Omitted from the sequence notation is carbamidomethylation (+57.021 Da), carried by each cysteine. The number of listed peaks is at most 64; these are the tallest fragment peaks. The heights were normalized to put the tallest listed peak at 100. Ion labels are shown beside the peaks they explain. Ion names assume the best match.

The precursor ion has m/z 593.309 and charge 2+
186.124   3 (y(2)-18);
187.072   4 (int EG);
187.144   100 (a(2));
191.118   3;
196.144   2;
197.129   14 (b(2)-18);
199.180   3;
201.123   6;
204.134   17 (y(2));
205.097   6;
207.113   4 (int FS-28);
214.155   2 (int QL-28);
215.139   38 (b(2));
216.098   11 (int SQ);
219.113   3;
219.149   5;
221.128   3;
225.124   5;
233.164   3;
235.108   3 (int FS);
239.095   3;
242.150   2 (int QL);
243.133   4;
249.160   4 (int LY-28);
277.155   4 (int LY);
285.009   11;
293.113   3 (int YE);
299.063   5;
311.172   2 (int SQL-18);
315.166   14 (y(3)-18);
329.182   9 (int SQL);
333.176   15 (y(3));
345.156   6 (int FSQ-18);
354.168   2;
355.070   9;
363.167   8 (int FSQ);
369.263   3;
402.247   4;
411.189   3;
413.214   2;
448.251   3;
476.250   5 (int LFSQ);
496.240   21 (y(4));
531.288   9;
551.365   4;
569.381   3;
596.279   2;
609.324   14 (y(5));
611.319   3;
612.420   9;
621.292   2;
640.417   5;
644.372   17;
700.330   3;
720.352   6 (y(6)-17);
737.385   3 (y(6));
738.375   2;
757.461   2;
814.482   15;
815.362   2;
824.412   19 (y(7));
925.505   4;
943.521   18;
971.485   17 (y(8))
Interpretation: TLFSQLYEGK
Chance of being right: 99%
Elemental formula: C55H84N12O17 | Monoisotopic mass: 1184.6077 Da | Explained intensity: 65% | Backbone bonds with an ion: 7 of 9 | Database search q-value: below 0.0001 | Source protein: Dedicator of cytokinesis protein 2 (DOCK2, Q92608) | Residues: 752-761 | Measured neutral mass: 1184.603 Da | Stretches of unproven order: T1-L2, G9-K10

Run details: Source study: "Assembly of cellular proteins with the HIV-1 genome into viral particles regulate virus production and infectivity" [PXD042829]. Origin (species): Homo sapiens. Sample details: strain: SupT1; material: whole-cell lysate; dataset: whole-cell proteome. Peptides were produced with trypsin as the protease. These spectra were measured on Q Exactive. Where isotope peaks gave a fragment's charge, it was converted to its singly charged m/z.